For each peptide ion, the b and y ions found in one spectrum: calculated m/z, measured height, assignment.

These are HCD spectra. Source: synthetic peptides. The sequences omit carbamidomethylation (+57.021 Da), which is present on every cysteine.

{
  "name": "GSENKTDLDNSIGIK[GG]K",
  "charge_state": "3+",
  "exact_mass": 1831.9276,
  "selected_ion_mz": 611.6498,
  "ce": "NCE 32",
  "mz": [145.061,147.113,251.671,274.103,336.724,388.146,389.251,480.717,502.335,516.241,537.739,559.356,581.255,617.289,672.440,723.402,732.316,759.472,780.423,844.944,845.400,873.515,960.427,988.542,1074.470,1161.502],
  "RelativeIntensity": [60,60,10,20,30,20,360,20,170,30,20,1000,80,40,250,10,150,130,20,10,90,50,160,20,40,60],
  "annotation": ["b2","y1","y3^2","b3","y5^2","b4","y2","b9^2","y3","b5","b10^2","y4","b11^2","b6","y5","y12^2","b7","y6","y13^2","y14^2","b8","y7","b9","y8","b10","b11"]
}

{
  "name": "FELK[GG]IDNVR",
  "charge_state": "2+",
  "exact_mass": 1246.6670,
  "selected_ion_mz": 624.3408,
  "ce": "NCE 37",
  "mz": [175.119,274.187,277.118,388.230,390.202,429.743,486.285,503.257,616.341,858.479,971.563,1100.606],
  "RelativeIntensity": [210,40,410,370,40,70,40,400,1000,510,480,60],
  "annotation": ["y1","y2","b2","y3","b3","y6^2","y7^2","y4","y5","y6","y7","y8"]
}

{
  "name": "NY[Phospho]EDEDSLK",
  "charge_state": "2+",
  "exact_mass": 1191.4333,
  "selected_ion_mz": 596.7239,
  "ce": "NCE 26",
  "mz": [147.113,260.197,347.229,358.080,462.256,487.122,539.702,591.298,602.149,706.325,835.368,846.219,1078.398],
  "RelativeIntensity": [270,70,240,680,160,190,20,210,90,490,1000,60,440],
  "annotation": ["y1","y2","y3","b2","y4","b3","y8^2","y5","b4","y6","y7","b6","y8"]
}

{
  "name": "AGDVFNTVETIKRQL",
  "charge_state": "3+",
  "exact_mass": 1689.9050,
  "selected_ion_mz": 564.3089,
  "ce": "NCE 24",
  "mz": [129.066,244.093,343.161,416.262,490.230,493.803,544.327,601.349,674.883,724.417,781.930,810.441,887.531],
  "RelativeIntensity": [90,270,100,10,20,20,60,310,1000,200,220,180,10],
  "annotation": ["b2","b3","b4","y3","b5","y8^2","y9^2","y10^2","y11^2","y12^2","y13^2","y14^2","y7"]
}

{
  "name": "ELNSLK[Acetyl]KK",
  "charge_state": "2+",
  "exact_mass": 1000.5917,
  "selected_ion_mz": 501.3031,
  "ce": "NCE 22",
  "mz": [147.113,243.134,275.208,323.218,357.177,380.240,436.782,444.209,445.313,557.293,558.397,645.429,727.398,759.472,855.493],
  "RelativeIntensity": [240,330,110,20,90,650,550,30,210,30,170,340,80,1000,90],
  "annotation": ["y1","b2","y2","y5^2","b3","y6^2","y7^2","b4","y3","b5","y4","y5","b6","y6","b7"]
}

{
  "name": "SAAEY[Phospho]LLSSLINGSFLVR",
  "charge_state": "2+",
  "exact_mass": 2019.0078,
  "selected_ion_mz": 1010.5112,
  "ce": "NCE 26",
  "mz": [175.119,230.114,274.187,359.156,387.271,534.340,602.186,621.372,678.393,715.270,792.436,828.354,905.520,915.386,1002.418,1018.604,1105.636,1115.502,1192.668,1228.586,1305.753,1418.837,1661.866],
  "RelativeIntensity": [250,30,80,70,140,160,250,100,320,380,700,380,580,110,70,390,560,70,1000,40,340,170,40],
  "annotation": ["y1","b3","y2","b4","y3","y4","b5","y5","y6","b6","y7","b7","y8","b8","b9","y9","y10","b10","y11","b11","y12","y13","y14"]
}

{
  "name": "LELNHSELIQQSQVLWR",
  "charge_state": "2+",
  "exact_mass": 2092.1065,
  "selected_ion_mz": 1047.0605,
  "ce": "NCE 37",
  "mz": [175.119,243.134,356.218,361.198,470.261,474.282,573.351,579.325,589.314,607.320,694.352,701.409,788.441,812.434,823.394,869.455,916.500,936.479,1044.558,1049.563,1157.643,1177.621,1270.727,1399.769,1486.801,1623.860,1737.903],
  "RelativeIntensity": [560,840,120,340,90,350,220,430,50,240,310,120,340,60,310,20,420,230,1000,110,690,40,540,440,870,150,60],
  "annotation": ["y1","b2","b3","y2","b4","y3","y4","y9^2","b10^2","b5","b6","y5","y6","y13^2","b7","y14^2","y7","b8","y8","b9","y9","b10","y10","y11","y12","y13","y14"]
}

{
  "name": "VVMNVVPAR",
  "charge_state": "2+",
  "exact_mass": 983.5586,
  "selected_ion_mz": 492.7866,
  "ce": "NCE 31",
  "mz": [175.119,199.144,246.156,271.176,328.198,330.185,343.209,393.718,442.277,444.228,541.346,543.296,655.389,786.429,885.497],
  "RelativeIntensity": [190,540,20,150,30,30,450,70,560,120,340,50,610,1000,60],
  "annotation": ["y1","b2","y2","y5^2","y6^2","b3","y3","y7^2","y4","b4","y5","b5","y6","y7","y8"]
}